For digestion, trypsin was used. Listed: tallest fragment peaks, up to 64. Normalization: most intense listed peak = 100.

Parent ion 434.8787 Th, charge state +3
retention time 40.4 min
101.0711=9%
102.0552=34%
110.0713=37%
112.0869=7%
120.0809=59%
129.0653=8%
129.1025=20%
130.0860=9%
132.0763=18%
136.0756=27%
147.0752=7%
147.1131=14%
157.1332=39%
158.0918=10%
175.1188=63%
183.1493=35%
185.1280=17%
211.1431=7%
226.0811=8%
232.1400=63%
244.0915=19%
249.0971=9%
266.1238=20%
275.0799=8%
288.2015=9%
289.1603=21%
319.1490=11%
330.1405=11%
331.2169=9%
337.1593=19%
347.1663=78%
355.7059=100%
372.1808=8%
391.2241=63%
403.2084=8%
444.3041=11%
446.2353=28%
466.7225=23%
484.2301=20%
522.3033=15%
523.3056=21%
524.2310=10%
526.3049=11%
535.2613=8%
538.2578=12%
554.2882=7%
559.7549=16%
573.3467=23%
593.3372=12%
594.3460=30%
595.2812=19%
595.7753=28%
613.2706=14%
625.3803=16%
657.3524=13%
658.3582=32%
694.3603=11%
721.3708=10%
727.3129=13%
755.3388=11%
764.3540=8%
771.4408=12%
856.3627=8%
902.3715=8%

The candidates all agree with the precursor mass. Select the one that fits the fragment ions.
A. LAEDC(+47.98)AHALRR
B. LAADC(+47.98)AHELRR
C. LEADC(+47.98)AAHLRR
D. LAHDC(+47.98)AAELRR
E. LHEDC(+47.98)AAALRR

B, namely LAADC(+47.98)AHELRR. The matched b and y ions number 6 for A, 10 for B, 4 for C, 7 for D and 4 for E.

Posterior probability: 90%
Annotation:
175.1188,y1
331.2169,y2
444.3041,y3
573.3467,y4
355.7059,y5++
391.2241,y6++
466.7225,y7++
524.2310,y8++
559.7549,y9++
185.1280,b2
158.0918,y1-NH3
157.1332,a2
102.0552,imm. E
110.0713,imm. H
112.0869,imm. R-NH3